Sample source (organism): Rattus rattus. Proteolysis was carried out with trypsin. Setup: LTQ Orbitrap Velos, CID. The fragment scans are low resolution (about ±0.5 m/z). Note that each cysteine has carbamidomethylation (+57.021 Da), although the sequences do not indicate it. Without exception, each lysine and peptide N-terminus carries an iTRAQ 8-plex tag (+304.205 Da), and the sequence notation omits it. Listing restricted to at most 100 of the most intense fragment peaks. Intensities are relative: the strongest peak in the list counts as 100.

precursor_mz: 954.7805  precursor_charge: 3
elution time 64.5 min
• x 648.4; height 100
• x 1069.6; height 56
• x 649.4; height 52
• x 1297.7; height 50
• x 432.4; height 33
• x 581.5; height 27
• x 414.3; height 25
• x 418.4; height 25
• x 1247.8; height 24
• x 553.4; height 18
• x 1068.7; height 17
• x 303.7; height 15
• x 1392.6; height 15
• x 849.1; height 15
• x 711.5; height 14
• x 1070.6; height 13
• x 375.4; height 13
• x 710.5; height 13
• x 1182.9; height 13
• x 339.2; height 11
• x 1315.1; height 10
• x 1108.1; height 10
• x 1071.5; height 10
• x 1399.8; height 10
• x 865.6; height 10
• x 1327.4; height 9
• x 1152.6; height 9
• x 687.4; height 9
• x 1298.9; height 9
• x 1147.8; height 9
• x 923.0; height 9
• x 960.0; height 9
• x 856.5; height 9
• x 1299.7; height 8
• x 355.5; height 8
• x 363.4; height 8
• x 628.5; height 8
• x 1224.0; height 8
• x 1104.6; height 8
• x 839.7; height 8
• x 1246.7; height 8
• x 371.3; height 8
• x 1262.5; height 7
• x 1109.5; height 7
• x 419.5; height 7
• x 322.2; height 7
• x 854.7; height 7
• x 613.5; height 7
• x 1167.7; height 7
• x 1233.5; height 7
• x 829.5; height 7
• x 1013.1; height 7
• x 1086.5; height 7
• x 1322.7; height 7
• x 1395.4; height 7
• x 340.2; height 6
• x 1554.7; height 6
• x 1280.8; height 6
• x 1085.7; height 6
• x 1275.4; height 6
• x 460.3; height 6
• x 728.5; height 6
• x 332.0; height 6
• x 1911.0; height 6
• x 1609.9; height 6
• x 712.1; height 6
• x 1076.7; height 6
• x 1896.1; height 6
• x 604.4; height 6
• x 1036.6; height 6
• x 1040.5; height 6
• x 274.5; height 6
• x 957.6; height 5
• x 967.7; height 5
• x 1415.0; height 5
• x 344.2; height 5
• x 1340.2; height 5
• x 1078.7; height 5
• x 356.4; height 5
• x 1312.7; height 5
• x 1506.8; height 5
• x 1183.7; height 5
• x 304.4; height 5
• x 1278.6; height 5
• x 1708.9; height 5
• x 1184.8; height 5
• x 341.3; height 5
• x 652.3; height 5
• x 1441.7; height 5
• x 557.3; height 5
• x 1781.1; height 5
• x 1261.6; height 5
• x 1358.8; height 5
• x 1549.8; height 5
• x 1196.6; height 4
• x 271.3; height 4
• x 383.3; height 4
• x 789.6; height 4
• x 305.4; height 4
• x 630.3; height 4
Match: LYEEDDLDRLEQM[+15.9949]EDSEGTVR (0.99)
Calculated monoisotopic mass: 2861.3180 Da
Neutral mass: 2861.320 Da
Stretches of unproven order: E4-D6, L7-D8, R9-E11, Q12-D15, S16-E17, T19-R21
Peak labels:
ion	m/z
y3	375.4
y4-H2O	414.3
b1	418.4
b1 13C	419.5
y4	432.4
a2	553.4
b2	581.5
y6-H2O	630.3
y6	648.4
y6 13C	649.4
b3	710.5
b6	1069.6
b6 13C	1070.6
b15^2	1108.1
y10	1167.7
y11-H2O	1278.6
b8	1297.7
b8 13C	1298.9